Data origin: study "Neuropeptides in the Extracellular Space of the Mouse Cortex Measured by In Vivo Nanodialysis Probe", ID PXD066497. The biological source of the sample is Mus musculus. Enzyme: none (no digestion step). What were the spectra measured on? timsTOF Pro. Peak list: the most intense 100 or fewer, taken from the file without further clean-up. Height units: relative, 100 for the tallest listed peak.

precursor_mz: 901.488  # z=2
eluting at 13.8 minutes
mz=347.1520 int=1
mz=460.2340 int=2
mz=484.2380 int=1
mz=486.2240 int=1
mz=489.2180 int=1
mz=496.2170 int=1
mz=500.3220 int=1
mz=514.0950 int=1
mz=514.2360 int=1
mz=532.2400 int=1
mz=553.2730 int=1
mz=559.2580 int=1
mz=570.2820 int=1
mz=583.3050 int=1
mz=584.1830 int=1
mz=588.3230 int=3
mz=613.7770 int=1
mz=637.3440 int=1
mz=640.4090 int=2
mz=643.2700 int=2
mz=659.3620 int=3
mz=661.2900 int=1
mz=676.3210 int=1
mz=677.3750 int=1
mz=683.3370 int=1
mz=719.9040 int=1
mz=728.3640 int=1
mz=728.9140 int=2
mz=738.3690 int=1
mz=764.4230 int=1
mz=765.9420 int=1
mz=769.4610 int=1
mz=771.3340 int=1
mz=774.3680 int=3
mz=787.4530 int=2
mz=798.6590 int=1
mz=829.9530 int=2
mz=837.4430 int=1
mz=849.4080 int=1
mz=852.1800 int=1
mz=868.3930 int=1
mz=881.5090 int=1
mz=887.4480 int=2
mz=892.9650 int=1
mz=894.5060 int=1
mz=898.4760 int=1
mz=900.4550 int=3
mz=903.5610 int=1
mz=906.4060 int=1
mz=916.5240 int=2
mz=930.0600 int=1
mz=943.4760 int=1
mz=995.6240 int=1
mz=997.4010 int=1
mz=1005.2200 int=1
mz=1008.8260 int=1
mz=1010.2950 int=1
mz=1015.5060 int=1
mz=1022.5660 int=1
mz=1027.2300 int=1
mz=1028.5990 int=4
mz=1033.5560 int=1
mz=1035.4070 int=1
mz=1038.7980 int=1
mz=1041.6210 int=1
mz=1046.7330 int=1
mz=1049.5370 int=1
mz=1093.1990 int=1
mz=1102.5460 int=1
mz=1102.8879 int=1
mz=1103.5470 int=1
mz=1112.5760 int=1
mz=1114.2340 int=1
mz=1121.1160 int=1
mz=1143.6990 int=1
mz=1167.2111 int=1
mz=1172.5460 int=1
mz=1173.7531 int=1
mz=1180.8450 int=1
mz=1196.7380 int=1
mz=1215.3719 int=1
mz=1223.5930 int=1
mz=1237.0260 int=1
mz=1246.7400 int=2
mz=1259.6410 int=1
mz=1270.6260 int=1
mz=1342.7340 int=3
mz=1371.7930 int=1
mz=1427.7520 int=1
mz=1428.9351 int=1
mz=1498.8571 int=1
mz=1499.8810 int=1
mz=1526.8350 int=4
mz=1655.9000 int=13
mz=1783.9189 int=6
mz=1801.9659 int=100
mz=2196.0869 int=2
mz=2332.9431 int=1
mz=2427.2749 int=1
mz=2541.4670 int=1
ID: [Acetyl]-MEKTELIQKAKLAEQ
P(correct): 99%
Modifications: acetylation on the N-terminus
Molecular formula: C78H136N20O26S
Calculated monoisotopic mass: 1800.9655 Da
Bonds covered: 13 of 14
Source protein: 14-3-3 protein theta (Ywhaq, P68254)
Location: 1-15
What each peak is:
m/z 347.15: y3
m/z 460.23: y4
m/z 514.24: b4-H2O
m/z 532.24: b4
m/z 588.32: y5
m/z 643.27: b5-H2O
m/z 659.36: y6
m/z 661.29: b5
m/z 677.38: y12-H2O++
m/z 719.90: b12-NH3++
m/z 769.46: y7-H2O
m/z 774.37: b6
m/z 787.45: y7
m/z 887.45: b7
m/z 892.97: p-NH3++
m/z 898.48: y8-NH3
m/z 1015.51: b8
m/z 1028.60: y9
m/z 1342.73: b11
m/z 1371.79: y12
m/z 1498.86: a13
m/z 1499.88: y13
m/z 1526.84: b13
m/z 1655.90: b14
m/z 1801.97: p